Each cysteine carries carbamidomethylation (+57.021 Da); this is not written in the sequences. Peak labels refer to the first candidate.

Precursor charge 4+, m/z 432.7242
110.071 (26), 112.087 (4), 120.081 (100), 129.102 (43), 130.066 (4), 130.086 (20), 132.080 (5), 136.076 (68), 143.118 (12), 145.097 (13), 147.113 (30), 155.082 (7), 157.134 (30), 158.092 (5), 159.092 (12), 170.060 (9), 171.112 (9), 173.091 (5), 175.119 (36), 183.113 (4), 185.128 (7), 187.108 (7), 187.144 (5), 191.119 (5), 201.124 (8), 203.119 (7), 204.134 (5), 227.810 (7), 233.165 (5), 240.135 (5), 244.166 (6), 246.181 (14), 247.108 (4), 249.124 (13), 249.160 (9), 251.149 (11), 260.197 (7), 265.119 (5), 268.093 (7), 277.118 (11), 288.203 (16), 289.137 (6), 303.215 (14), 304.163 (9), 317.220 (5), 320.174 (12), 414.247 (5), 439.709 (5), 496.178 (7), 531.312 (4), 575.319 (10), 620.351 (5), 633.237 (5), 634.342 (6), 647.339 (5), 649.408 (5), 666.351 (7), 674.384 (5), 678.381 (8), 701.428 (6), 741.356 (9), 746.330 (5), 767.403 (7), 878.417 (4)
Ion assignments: F immonium (120.081), Y immonium (136.076), y1-H2O (129.102), a2 (157.134), y1 (147.113), H immonium (110.071), y1-NH3 (130.086), y2 (246.181), int. FE-CO (249.124), int. LH (251.149), int. FE (277.118), y6 (741.356), b2 (185.128), int. HEND (496.178), y7++ (439.709), y7 (878.417)
Putative peptide: ALFEYILHHENDVK (highly likely)
PTMs: none | Molecular formula: C80H118N20O23 | Calculated mass: 1726.8679 Da | Precursor error: -0.1 ppm | Bond coverage: 5 of 13 | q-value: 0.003 | Protein match: Tetratricopeptide repeat protein 8 (Ttc8, Q8VD72) | Organism: Mus musculus | Measured neutral mass: 1726.868 Da | Residues the ladder does not order: A1-L2, F3-L7, H9-D12

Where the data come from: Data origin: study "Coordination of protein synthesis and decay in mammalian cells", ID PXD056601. The sample comes from Mus musculus. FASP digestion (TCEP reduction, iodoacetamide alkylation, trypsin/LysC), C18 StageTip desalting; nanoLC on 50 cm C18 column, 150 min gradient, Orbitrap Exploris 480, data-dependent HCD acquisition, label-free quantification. Proteins were cut into peptides with trypsin. For these measurements the instrument was Orbitrap Exploris 480 and fragmentation was done by HCD.